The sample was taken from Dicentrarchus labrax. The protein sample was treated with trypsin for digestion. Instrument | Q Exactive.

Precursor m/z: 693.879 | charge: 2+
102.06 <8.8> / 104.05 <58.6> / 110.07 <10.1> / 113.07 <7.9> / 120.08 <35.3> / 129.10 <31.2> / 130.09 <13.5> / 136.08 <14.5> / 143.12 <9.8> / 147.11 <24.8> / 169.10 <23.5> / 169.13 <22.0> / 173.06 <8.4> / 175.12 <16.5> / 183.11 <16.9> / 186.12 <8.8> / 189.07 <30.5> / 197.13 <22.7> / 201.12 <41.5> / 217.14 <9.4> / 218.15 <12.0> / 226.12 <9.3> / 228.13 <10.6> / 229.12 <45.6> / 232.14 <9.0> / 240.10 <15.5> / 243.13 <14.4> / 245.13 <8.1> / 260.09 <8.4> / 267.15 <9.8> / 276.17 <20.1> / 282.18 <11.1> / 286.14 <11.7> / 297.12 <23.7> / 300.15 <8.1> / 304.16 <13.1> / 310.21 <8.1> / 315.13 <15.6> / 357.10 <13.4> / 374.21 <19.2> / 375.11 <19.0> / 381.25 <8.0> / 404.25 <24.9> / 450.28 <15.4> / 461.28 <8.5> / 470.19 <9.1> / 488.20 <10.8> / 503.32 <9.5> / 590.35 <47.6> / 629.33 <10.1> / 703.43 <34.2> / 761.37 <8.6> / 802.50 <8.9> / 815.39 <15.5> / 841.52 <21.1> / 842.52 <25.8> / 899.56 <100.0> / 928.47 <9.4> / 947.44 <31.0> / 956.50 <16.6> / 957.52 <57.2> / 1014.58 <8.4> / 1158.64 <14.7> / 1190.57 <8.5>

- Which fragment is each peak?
  147.11 (y1 +K) | 404.25 (y4 +SGI) | 503.32 (y5 +V) | 590.35 (y6 +S) | 703.43 (y7 +I) | 802.50 (y8 +V) | 899.56 (y9 +P) | 450.28 (y9^2) | 1014.58 (y10 +D) | 1158.64 (y12 +GS) | 229.12 (b2 +LD) | 286.14 (b3 +G) | 488.20 (b5 +SD) | 129.10 (y1-18) | 130.09 (y1-17) | 470.19 (b5-18) | 201.12 (a2) | 260.09 (internal DGS) | 310.21 (internal PVI) | 375.11 (internal DGSD)

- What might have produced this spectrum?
  LDGSDPVISVSGIK
Reliability: firm, 99%